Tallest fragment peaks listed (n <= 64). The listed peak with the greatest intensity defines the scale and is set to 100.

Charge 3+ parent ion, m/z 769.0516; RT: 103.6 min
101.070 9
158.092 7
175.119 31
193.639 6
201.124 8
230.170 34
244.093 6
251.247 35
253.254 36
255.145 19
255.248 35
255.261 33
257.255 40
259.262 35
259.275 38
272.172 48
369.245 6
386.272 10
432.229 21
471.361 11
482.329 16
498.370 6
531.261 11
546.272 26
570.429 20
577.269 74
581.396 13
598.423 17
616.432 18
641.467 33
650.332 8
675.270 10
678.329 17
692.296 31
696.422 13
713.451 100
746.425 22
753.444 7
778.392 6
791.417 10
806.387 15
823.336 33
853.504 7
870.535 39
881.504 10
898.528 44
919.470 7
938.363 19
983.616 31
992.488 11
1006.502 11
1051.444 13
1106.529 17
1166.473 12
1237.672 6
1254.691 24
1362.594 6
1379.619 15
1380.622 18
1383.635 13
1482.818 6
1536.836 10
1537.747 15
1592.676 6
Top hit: (tmt)-RIVN(deam)GQLQDIDMN(deam)SNSNR
Assignment confidence: fairly confident
Modifications: a TMT 6/10/11-plex tag on the N-terminus, deamidation on N4 and deamidation on N13
Formula: C90[13C]4H158N29[15N]O35S
Matched intensity: 47%
Cleavages seen: 11 of 17
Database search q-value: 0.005
Source protein: Hemicentin (MGAL_10B047027, A0A8B6FU41)
Position in protein: 572-589
Taxon: Mytilus galloprovincialis
Neutral mass: 2304.133 Da
Residues whose order the peaks leave open: I2-V3, G5-Q6, L7-Q8, S14-N17
Ion assignments:
101.070,immonium Q
158.092,y1-NH3+
175.119,y1+
193.639,b1++
230.170,whole tag
244.093,internal QD
386.272,b1+
471.361,a2+
482.329,b2-NH3+
570.429,a3+
577.269,y5+
581.396,b3-NH3+
598.423,b3+
675.270,y6-NH3+
692.296,y6+
696.422,b4-NH3+
713.451,b4+
753.444,b5-NH3+
823.336,y7+
870.535,a6+
881.504,b6-NH3+
898.528,b6+
938.363,y8+
1051.444,y9+
1166.473,y10+
1237.672,b9-NH3+
1254.691,b9+
1482.818,b11+

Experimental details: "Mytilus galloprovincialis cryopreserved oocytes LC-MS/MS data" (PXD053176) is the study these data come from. The sample comes from Mytilus galloprovincialis. Conditions of this sample: material: oocytes; multiplexed conditions: seawater control, DMSO 1.5 M, ethylene glycol 1.5 M, each cryoprotectant with flash freezing or monitored slow freezing; fraction: 3. Proteins were proteolysed with trypsin. Instrument | LTQ Orbitrap Elite.